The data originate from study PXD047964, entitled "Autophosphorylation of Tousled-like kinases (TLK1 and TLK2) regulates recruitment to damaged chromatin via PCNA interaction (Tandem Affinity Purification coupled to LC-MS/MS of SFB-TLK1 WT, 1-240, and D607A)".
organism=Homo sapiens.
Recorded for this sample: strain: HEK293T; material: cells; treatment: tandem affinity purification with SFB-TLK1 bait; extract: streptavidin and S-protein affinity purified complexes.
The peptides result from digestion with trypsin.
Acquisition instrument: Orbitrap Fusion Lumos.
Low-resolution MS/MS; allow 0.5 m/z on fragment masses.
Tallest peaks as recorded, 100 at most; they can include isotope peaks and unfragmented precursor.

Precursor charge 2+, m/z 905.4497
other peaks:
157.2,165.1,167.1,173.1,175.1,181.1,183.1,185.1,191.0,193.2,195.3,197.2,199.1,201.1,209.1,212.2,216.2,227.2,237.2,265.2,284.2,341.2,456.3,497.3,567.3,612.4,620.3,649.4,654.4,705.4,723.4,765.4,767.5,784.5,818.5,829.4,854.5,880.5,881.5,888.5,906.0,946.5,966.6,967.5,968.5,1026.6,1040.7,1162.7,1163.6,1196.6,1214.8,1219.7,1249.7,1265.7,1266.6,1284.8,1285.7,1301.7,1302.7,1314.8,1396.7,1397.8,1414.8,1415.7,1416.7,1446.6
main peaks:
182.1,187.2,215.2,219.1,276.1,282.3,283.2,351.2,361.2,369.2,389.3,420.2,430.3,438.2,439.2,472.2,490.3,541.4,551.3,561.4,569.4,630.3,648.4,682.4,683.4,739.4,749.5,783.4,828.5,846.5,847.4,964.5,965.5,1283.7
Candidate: M(ox)AGLTASPTPPSSSIITY (confidence 99%)
Modifications: oxidation on M1; Elemental formula: C79H128N18O28S; Monoisotopic mass: 1808.8866 Da; Precursor error: -1.0 ppm; Cleavages seen: 12 of 17; Protein: Serine/threonine-protein kinase tousled-like 1 (TLK1, Q9UKI8); Residues: 749-766; Taxon: Homo sapiens; Observed mass: 1808.885 Da; Termini: one end was not made by the enzyme
Peak annotations: 182.1 = y1, 283.2 = y2, 683.4 = y6, 964.5 = y9, 1162.7 = y11, 1249.7 = y12, 219.1 = b2, 276.1 = b3, 389.3 = b4, 490.3 = b5, 561.4 = b6, 648.4 = b7, 846.5 = b9, 1301.7 = b14, 1414.8 = b15, 165.1 = y1-NH3, 265.2 = y2-H2O, 946.5 = y9-H2O, 201.1 = b2-H2O, 472.2 = b5-H2O, 630.3 = b7-H2O, 828.5 = b9-H2O, 1196.6 = b13-H2O, 1283.7 = b14-H2O, 1396.7 = b15-H2O, 361.2 = a4, 620.3 = a7, 818.5 = a9, 649.4 = b7 13C, 829.4 = b9-H2O 13C, 847.4 = b9 13C, 965.5 = y9 13C, 1163.6 = y11 13C, 1284.8 = b14-H2O 13C